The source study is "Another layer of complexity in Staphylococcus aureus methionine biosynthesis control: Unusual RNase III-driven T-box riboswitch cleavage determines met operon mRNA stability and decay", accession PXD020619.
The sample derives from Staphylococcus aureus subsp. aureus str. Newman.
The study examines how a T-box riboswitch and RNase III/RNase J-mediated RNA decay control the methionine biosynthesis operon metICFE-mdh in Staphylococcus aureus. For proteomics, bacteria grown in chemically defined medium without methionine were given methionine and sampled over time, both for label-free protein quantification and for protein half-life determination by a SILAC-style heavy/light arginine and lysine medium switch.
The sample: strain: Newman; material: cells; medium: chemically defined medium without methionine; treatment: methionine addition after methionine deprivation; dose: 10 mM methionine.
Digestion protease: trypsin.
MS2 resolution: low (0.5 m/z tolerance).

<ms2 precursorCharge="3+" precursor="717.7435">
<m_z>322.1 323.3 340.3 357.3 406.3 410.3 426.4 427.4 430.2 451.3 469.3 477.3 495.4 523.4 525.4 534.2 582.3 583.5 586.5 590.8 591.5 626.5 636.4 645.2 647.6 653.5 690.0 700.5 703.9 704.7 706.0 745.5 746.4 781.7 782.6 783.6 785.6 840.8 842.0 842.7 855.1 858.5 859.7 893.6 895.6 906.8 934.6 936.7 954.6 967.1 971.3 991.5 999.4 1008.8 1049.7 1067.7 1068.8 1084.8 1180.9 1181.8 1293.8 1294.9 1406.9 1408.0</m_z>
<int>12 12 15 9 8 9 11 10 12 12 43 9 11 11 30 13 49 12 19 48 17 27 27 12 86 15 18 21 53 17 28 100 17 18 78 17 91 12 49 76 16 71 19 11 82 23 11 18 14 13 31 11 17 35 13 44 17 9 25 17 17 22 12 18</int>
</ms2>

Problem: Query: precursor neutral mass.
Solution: Taking the proton mass 1.00728 off the m/z and then multiplying by 3 gives 2150.209 Da.

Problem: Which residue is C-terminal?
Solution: The residue is lysine (K).

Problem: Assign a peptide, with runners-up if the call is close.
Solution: ISGVNPADISILLIYLEQGK(+8)
Estimated confidence: 0.99

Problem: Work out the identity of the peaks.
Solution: y3+ at 340.3 | b4+ at 357.3 | y4-H2O+ at 451.3 | y4+ at 469.3 | b11-H2O++ at 525.4 | y5+ at 582.3 | y5+ isotope at 583.5 | b12++ at 590.8 | b13++ at 647.6 | b14++ at 703.9 | y6+ at 745.5 | y6+ isotope at 746.4 | b15++ at 785.6 | b16++ at 842.0 | y7+ at 858.5 | y7+ isotope at 859.7 | b17++ at 906.8 | b10+ at 954.6 | b19++ at 999.4 | b11+ at 1067.7 | b11+ isotope at 1068.8 | y9+ at 1084.8 | b13+ at 1293.8 | b14+ at 1406.9